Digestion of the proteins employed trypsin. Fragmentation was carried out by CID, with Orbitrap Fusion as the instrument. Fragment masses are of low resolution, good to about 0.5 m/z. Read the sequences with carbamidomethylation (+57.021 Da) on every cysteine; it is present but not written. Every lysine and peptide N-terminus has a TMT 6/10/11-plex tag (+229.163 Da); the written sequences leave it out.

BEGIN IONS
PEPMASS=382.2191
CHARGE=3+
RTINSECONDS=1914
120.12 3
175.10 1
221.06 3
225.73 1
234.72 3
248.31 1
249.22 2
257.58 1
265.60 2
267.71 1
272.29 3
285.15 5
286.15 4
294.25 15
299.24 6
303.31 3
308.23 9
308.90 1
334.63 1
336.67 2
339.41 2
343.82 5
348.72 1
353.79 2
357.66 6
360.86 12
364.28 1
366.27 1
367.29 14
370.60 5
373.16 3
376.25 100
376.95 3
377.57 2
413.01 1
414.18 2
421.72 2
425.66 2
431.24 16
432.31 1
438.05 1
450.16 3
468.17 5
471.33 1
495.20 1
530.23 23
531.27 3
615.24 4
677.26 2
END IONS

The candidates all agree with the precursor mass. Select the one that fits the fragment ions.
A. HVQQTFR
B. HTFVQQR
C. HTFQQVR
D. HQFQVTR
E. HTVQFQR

Result: B, HTFVQQR. Match counts for b and y ions: 2 for A, 14 for B, 10 for C, 4 for D and 10 for E.

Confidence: very high
Marked peaks:
* 303.31 = y2
* 431.24 = y3
* 530.23 = y4
* 265.60 = y4^2
* 677.26 = y5
* 367.29 = b1
* 468.17 = b2
* 234.72 = b2^2
* 615.24 = b3
* 308.23 = b3^2
* 357.66 = b4^2
* 285.15 = y2-18
* 450.16 = b2-18
* 376.25 = p-18^3
* 120.12 = Imm-F
* 432.31 = y3 M+1
* 531.27 = y4 M+1